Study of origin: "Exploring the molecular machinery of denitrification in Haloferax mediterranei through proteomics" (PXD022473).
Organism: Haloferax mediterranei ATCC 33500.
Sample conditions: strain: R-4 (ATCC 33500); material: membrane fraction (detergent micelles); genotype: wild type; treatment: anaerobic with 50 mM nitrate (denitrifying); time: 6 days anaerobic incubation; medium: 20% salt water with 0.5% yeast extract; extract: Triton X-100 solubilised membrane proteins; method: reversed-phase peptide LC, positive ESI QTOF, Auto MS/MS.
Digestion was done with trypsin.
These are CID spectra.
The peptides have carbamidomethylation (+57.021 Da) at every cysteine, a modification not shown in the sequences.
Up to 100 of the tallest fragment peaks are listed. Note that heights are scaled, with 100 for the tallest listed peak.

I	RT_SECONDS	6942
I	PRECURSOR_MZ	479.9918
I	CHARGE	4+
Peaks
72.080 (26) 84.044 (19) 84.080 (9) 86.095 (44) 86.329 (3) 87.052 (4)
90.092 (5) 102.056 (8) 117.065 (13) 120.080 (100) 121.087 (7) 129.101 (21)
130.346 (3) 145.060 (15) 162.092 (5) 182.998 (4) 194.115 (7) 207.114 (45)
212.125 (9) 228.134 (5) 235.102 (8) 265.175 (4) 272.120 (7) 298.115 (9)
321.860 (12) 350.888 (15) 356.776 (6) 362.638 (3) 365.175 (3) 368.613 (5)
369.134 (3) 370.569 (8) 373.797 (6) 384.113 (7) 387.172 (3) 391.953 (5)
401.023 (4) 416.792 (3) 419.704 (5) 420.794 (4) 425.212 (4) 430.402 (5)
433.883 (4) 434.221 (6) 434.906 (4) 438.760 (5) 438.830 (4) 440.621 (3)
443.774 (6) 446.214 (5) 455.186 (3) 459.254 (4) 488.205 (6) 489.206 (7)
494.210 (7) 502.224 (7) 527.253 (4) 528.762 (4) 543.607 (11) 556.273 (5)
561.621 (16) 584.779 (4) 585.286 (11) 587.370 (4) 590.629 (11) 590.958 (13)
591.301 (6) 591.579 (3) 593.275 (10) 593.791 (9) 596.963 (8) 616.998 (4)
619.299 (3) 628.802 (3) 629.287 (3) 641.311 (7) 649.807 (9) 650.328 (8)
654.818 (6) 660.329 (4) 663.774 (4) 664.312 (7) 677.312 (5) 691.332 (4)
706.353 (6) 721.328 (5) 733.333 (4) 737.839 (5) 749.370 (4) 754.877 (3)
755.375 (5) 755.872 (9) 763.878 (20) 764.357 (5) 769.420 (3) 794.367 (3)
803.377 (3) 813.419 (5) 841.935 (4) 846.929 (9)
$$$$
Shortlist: not identified